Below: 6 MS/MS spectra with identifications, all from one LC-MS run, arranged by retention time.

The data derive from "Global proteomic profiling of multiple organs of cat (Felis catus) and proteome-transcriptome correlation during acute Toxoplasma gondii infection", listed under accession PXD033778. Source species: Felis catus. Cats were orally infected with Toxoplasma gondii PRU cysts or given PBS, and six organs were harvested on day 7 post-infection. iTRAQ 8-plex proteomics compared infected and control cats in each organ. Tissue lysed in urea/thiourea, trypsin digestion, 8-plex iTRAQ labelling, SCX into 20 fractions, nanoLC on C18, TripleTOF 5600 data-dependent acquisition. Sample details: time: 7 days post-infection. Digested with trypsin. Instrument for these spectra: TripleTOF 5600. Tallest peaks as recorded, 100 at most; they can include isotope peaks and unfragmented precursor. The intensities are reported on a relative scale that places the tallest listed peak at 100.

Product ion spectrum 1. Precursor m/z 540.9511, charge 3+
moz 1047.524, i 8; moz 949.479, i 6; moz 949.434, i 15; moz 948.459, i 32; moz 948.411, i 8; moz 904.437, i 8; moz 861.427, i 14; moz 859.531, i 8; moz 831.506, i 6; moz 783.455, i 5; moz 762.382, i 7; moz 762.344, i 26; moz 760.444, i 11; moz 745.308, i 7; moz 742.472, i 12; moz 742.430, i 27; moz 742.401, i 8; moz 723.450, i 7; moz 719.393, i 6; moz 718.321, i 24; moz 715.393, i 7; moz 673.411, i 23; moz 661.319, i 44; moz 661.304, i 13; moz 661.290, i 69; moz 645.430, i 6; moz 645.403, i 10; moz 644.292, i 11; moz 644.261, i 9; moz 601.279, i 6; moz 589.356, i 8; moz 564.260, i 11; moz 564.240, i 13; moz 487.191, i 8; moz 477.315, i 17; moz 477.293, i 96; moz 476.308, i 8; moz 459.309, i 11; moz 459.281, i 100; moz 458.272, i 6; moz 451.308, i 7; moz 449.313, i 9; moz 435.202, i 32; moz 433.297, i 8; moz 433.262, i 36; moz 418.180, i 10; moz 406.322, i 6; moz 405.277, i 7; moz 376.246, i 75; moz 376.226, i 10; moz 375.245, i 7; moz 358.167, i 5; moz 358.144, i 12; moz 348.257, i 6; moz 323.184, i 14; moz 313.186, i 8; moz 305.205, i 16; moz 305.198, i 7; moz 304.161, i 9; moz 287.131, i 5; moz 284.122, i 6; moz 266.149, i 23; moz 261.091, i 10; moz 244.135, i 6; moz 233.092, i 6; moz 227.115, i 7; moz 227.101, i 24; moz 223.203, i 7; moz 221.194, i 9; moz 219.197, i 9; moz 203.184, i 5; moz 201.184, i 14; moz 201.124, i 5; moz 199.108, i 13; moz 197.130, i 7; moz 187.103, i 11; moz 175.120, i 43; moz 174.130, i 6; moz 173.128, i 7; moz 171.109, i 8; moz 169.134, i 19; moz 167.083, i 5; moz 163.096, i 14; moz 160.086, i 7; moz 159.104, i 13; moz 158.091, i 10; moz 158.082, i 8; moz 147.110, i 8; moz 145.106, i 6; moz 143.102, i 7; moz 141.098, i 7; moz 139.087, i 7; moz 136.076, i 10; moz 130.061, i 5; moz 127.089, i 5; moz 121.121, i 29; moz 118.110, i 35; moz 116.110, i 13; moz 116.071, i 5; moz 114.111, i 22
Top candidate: (itraq8)-ATPVSVTPEMER - high
Explained intensity: 52%
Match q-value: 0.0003
Protein's organism: Felis catus
Precursor neutral mass: 1619.831 Da
Order taken from the database: none
Assigned peaks: 114.11 tag reporter; 116.11 tag reporter; 118.11 tag reporter; 121.12 tag reporter; 158.09 y1-NH3; 169.13 int PV-CO; 173.13 int VT-CO; 175.12 y1; 197.13 int PV; 199.11 int TP; 201.12 int VT; 227.10 int PE; 261.09 int EM; 287.13 y2-NH3; 304.16 y2; 348.26 a1; 358.14 int PEM; 376.25 b1; 418.18 y3-NH3; 435.20 y3; 459.28 b2-H2O; 477.29 b2; 564.24 y4; 644.26 y5-NH3; 661.30 y5; 673.41 b4; 742.43 b5-H2O; 745.31 y6-NH3; 760.44 b5; 762.34 y6; 859.53 b6; 861.43 y7; 948.46 y8; 1047.52 y9

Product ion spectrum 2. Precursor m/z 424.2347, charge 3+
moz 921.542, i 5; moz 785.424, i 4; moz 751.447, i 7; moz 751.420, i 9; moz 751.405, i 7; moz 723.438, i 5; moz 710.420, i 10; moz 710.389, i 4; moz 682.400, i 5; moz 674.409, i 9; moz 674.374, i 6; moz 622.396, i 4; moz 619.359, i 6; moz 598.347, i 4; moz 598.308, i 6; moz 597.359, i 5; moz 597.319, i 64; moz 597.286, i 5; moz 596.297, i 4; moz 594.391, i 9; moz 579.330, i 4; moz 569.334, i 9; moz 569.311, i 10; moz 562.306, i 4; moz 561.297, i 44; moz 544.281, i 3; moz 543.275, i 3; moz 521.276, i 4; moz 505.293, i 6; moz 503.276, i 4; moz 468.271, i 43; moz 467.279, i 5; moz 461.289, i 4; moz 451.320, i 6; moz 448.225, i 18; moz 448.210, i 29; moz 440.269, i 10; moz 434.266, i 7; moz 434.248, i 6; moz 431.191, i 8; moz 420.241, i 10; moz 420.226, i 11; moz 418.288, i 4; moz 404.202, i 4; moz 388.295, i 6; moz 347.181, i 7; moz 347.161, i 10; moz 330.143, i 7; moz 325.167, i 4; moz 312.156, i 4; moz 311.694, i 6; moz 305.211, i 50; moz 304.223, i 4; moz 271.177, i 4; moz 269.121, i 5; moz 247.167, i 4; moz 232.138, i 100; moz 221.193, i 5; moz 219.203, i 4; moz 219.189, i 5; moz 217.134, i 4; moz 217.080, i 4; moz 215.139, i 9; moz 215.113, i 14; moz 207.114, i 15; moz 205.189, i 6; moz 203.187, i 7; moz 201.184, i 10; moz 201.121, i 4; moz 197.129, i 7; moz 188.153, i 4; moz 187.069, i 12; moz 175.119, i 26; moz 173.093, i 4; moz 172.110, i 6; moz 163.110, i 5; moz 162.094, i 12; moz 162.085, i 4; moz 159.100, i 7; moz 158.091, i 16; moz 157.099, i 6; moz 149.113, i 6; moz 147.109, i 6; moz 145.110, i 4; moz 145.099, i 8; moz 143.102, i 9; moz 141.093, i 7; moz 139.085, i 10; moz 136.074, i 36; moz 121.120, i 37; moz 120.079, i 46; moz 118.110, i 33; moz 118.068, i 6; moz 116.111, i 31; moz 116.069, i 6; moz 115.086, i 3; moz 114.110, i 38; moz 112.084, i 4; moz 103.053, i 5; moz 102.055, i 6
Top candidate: (itraq8)-YEILTDGR - very high
Explained intensity: 56%
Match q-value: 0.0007
Protein's organism: Felis catus
Precursor neutral mass: 1269.682 Da
Order taken from the database: none
Assigned peaks: 102.06 immonium E; 114.11 tag reporter; 116.11 tag reporter; 118.11 tag reporter; 121.12 tag reporter; 136.07 immonium Y; 158.09 y1-NH3; 175.12 y1; 215.11 y2-NH3; 215.14 int LT; 217.08 int TD; 232.14 y2; 305.21 whole tag; 330.14 y3-NH3; 347.16 y3; 431.19 y4-NH3; 440.27 a1; 448.21 y4; 468.27 b1; 543.28 y5-H2O; 561.30 y5; 569.33 a2; 597.32 b2; 674.37 y6; 682.40 a3; 710.39 b3; 785.42 y7-H2O

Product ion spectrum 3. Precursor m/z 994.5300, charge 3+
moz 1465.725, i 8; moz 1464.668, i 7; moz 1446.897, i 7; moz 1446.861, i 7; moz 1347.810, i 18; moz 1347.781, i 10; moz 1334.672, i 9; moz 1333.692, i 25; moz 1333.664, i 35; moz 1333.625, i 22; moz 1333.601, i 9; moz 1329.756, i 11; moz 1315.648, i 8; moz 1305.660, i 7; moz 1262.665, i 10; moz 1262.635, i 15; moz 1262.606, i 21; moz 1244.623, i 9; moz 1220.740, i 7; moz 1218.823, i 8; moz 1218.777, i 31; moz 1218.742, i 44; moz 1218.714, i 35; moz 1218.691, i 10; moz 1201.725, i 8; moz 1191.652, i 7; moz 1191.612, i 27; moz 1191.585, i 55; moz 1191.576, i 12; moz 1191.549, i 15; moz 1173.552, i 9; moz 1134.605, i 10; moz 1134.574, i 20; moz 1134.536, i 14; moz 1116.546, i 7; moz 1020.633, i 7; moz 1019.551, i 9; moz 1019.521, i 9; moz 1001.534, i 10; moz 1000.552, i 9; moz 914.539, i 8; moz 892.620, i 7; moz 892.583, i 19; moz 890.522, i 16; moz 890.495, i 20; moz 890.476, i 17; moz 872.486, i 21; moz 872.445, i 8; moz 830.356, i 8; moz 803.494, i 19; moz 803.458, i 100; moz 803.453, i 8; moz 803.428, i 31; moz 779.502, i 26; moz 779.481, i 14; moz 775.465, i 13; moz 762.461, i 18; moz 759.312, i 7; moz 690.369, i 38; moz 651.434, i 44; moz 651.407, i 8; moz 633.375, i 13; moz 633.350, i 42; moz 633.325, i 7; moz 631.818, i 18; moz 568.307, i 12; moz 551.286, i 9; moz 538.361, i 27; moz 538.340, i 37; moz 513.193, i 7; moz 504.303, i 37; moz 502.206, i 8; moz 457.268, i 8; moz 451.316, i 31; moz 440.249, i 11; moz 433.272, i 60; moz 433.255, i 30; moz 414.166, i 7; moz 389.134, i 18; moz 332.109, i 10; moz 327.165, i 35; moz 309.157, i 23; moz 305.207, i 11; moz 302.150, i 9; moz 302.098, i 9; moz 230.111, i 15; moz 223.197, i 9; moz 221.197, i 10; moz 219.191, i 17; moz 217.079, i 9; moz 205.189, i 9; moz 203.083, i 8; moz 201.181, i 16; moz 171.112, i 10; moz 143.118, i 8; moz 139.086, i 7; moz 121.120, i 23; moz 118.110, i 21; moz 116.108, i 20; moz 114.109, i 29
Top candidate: (itraq8)-QAEGLSEDGAAMAVEPTQIQLSK(itraq8) - very high
Explained intensity: 58%
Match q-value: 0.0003
Protein's organism: Felis catus
Precursor neutral mass: 2980.568 Da
Order taken from the database: P16-T17
Assigned peaks: 114.11 tag reporter; 116.11 tag reporter; 118.11 tag reporter; 121.12 tag reporter; 143.12 int GL-CO; 171.11 int GL; 203.08 int AM; 230.11 int TQ; 302.10 int EDG; 309.16 int PTQ-H2O; 327.17 int PTQ; 332.11 int SED; 389.13 int SEDG; 433.27 b1; 440.25 int PTQI; 451.32 y1; 504.30 b2; 538.34 y2; 568.31 int PTQIQ; 633.35 b3; 651.43 y3; 690.37 b4; 762.46 y4-NH3; 775.47 a5; 779.50 y4; 803.46 b5; 872.49 b6-H2O; 890.50 b6; 892.58 y5; 1001.53 b7-H2O; 1019.52 b7; 1020.63 y6; 1116.55 b8-H2O; 1134.57 b8; 1173.55 b9-H2O; 1191.58 b9; 1201.73 y8-NH3; 1218.74 y8; 1244.62 b10-H2O; 1262.61 b10; 1305.66 a11; 1315.65 b11-H2O; 1329.76 y9-H2O; 1333.66 b11; 1334.67 b11 iso1; 1347.78 y9; 1446.86 y10; 1464.67 b12

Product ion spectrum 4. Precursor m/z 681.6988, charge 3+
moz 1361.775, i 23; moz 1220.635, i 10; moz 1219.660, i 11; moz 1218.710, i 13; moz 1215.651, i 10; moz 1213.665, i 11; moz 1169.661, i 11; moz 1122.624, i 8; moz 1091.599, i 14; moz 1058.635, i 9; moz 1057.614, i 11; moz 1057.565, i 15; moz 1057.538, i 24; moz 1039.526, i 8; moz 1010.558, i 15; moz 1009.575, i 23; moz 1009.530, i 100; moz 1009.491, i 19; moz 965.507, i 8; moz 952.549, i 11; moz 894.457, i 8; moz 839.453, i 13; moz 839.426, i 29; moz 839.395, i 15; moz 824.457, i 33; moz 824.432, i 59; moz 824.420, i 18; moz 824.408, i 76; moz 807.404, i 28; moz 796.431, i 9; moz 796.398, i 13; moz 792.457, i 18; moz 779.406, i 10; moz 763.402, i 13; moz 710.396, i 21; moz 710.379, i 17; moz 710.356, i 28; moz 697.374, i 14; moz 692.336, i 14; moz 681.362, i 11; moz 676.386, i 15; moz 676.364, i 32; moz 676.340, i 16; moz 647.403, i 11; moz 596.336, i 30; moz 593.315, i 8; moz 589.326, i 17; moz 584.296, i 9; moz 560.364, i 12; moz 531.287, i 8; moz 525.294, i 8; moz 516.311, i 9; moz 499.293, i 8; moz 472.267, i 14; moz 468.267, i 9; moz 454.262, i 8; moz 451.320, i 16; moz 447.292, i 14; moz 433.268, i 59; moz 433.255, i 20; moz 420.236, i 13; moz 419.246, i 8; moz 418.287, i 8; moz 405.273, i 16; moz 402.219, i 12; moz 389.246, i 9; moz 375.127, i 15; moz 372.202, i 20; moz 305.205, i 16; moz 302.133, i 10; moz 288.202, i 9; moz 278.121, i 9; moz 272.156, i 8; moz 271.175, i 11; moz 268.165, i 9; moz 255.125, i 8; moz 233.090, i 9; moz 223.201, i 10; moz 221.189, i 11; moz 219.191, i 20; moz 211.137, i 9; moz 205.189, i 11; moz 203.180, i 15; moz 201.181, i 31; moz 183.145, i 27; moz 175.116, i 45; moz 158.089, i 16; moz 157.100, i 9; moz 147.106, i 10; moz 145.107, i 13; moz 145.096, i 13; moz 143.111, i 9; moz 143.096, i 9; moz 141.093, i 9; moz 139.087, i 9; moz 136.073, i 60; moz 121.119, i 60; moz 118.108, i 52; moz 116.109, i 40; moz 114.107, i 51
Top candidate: (itraq8)-QYNNPIGLYSAETLR - very high
Explained intensity: 40%
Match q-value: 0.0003
Protein's organism: Felis catus
Precursor neutral mass: 2042.075 Da
Order taken from the database: A11-E12
Assigned peaks: 114.11 tag reporter; 116.11 tag reporter; 118.11 tag reporter; 121.12 tag reporter; 136.07 immonium Y; 175.12 y1; 268.17 int PIG; 271.18 y2-NH3; 288.20 y2; 302.13 int AET; 389.25 y3; 405.27 a1; 433.27 b1; 589.33 y5; 596.34 b2; 676.36 y6; 710.38 b3; 807.40 b4-NH3; 824.42 b4; 839.43 y7; 1009.53 y9; 1091.60 b7; 1122.62 y10; 1219.66 y11

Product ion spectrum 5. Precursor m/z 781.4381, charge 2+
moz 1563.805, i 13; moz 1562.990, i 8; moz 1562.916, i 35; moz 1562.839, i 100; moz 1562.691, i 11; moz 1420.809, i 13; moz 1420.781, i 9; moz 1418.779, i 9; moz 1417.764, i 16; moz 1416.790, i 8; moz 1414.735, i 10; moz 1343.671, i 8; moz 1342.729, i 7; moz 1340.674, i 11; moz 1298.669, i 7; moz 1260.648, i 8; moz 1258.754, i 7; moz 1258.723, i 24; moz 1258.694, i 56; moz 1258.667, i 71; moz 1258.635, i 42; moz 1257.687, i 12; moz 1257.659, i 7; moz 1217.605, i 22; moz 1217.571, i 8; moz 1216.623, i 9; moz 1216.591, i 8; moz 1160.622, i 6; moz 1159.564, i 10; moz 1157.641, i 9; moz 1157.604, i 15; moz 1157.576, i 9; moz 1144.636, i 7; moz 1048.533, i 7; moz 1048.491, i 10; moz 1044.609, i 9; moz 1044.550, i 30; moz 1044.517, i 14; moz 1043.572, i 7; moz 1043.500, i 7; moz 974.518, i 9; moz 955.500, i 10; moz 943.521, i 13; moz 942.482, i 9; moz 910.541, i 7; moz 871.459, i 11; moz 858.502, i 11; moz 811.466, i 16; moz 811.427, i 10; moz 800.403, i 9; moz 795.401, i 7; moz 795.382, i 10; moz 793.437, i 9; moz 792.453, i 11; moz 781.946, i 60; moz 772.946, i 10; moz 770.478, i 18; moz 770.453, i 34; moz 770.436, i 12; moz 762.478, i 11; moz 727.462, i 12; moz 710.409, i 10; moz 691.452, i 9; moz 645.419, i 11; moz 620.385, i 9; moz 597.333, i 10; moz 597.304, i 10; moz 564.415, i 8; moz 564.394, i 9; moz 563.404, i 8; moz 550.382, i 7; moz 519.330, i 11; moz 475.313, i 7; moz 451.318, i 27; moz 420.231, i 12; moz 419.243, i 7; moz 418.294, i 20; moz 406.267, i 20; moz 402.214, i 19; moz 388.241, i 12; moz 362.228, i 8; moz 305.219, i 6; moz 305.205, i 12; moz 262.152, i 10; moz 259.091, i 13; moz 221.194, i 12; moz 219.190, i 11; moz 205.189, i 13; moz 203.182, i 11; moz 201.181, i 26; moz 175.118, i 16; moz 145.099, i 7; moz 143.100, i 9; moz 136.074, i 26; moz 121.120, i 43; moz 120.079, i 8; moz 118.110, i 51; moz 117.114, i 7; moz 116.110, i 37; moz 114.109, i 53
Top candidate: (itraq8)-TITAAFAYPFR - high
Explained intensity: 21%
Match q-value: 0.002
Protein's organism: Felis catus
Precursor neutral mass: 1560.862 Da
Order taken from the database: I2-T3, F6-Y8, P9-F10
Assigned peaks: 114.11 tag reporter; 116.11 tag reporter; 117.11 tag reporter; 118.11 tag reporter; 121.12 tag reporter; 136.07 immonium Y; 175.12 y1; 402.21 y3-NH3; 406.27 b1; 419.24 y3; 620.39 b3; 762.48 b5; 800.40 y6; 871.46 y7; 942.48 y8

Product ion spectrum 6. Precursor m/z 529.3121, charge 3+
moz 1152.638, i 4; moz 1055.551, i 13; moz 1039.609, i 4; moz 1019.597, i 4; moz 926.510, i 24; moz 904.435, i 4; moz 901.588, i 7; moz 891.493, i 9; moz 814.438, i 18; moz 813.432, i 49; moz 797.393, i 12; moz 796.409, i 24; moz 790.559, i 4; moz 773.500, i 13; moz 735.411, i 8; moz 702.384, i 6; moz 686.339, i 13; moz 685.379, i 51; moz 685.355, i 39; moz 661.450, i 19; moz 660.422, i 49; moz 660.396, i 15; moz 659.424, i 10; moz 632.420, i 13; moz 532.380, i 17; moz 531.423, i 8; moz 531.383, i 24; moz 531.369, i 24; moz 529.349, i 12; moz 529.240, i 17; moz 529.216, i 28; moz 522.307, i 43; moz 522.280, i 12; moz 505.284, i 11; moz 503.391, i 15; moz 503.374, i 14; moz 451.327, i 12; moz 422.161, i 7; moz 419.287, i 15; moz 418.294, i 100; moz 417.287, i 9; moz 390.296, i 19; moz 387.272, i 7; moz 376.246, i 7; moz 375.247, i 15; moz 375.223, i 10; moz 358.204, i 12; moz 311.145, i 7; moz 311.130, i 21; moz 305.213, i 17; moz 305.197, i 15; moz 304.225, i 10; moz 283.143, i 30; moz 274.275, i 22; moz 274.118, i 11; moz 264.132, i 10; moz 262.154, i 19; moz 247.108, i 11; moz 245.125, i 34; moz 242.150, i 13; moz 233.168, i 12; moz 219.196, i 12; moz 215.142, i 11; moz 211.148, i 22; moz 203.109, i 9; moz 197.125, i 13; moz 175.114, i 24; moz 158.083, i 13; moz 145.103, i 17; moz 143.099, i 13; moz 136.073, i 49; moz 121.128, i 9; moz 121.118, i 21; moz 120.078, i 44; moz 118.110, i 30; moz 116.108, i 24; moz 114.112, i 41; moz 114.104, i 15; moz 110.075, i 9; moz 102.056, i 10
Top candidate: (itraq8)-LLELQYFISR - very high
Explained intensity: 50%
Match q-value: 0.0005
Protein's organism: Felis catus
Precursor neutral mass: 1584.914 Da
Order taken from the database: F7-I8, S9-R10
Assigned peaks: 102.06 immonium E; 114.10 tag reporter; 114.11 tag reporter; 116.11 tag reporter; 118.11 tag reporter; 121.12 tag reporter; 136.07 immonium Y; 242.15 int LQ; 245.13 y2-NH3; 262.15 y2; 305.21 whole tag; 358.20 y3-NH3; 390.30 a1; 418.29 b1; 503.39 a2; 505.28 y4-NH3; 522.31 y4; 531.38 b2; 632.42 a3; 660.42 b3; 685.36 y5; 773.50 b4; 796.41 y6-NH3; 813.43 y6; 814.44 y6 iso1; 926.51 y7; 1055.55 y8